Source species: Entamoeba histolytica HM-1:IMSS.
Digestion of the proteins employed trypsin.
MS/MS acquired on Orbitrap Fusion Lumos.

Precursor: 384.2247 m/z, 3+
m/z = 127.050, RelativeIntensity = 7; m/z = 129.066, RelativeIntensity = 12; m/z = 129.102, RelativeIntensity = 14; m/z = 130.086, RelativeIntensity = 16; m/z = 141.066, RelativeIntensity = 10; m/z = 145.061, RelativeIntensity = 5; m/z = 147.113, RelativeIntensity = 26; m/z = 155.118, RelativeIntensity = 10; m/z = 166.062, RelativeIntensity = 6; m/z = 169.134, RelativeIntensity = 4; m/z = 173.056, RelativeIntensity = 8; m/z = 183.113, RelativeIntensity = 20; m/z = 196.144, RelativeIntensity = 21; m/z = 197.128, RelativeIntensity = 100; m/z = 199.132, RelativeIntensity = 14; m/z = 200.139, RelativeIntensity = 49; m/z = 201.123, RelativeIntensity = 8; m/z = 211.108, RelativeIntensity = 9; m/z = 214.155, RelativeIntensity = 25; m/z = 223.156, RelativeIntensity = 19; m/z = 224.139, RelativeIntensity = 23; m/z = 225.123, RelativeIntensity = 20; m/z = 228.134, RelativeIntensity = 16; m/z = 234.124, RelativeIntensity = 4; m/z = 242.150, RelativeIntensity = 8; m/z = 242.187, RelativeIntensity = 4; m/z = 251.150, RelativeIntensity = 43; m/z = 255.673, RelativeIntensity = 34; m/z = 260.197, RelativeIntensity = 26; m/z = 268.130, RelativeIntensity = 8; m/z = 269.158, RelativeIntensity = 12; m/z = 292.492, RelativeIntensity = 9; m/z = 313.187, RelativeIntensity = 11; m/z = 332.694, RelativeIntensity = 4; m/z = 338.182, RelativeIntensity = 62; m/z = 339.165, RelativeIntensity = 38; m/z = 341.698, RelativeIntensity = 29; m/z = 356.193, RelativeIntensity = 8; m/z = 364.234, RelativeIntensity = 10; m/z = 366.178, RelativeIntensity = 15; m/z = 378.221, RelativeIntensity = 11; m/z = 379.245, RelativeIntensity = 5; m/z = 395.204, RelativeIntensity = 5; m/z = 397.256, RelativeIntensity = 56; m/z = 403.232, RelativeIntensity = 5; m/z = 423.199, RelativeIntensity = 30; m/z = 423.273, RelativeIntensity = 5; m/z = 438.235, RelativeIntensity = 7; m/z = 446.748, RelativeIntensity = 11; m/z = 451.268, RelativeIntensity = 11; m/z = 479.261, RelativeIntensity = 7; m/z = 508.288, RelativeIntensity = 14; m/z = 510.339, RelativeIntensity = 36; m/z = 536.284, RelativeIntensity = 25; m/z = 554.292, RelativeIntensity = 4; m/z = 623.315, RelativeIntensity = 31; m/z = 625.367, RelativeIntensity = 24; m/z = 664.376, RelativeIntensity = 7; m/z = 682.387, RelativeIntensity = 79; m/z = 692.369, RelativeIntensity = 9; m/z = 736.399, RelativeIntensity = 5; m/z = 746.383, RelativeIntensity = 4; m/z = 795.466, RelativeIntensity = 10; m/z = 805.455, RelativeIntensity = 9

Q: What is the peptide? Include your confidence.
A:
  QLNLGDIHLK | 0.99

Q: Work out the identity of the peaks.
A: y6 at 682.387; b3-H2O at 338.182; y3 at 397.256; int LN-CO at 200.139; int IH at 251.150; b3-NH3 at 339.165; y4 at 510.339; y4++ at 255.673; b6-H2O at 623.315; int GDIH at 423.199; y6++ at 341.698; y2 at 260.197; y1 at 147.113; a2 at 214.155; y5 at 625.367; b2-H2O at 224.139; b2-NH3 at 225.123; int IH-CO at 223.156; y1-NH3 at 130.086; int LN at 228.134; int DIH at 366.178; b5-H2O at 508.288; y3++ at 199.132; y1-H2O at 129.102; y8-NH3++ at 446.748; precursor-H2O+++ at 378.221; y5++ at 313.187; b4-H2O at 451.268; int IHL at 364.234; y7 at 795.466; b2 at 242.150; int GD at 173.056; b3 at 356.193; y6-H2O at 664.376; int DIHL at 479.261; b7-H2O at 736.399; y3-H2O at 379.245; int GD-CO at 145.061; y2-H2O at 242.187; y6-H2O++ at 332.694